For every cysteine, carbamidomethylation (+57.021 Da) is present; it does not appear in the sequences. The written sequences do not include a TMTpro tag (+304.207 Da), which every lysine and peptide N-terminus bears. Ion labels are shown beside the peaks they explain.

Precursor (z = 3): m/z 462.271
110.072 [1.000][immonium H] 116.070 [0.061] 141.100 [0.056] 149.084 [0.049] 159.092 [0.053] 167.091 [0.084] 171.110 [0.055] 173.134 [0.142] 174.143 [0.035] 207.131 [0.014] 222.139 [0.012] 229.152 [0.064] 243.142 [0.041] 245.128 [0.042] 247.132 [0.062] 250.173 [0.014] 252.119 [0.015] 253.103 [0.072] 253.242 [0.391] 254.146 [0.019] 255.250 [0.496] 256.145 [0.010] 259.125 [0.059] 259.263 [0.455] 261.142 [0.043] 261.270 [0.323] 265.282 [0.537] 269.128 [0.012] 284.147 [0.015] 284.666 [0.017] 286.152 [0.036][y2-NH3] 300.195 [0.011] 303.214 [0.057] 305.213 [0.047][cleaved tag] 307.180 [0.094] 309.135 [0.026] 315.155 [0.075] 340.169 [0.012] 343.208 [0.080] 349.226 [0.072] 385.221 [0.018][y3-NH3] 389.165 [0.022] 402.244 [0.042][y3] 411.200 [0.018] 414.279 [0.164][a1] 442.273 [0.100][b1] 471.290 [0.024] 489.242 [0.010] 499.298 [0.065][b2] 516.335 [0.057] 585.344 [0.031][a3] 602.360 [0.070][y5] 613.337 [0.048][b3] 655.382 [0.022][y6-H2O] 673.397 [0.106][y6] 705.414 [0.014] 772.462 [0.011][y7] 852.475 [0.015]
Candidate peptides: {"HGNVASLVQR": "99%"}
Modified residues: only the fixed ones; Chemical formula: C53[13C]7H102N18[15N]2O17; Theoretical neutral mass: 1383.7907 Da; Matched intensity: 31%; Neutral mass: 1383.791 Da

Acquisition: The sample originates from Cricetulus griseus. Digest: trypsin. The instrument in this experiment was timsTOF Pro.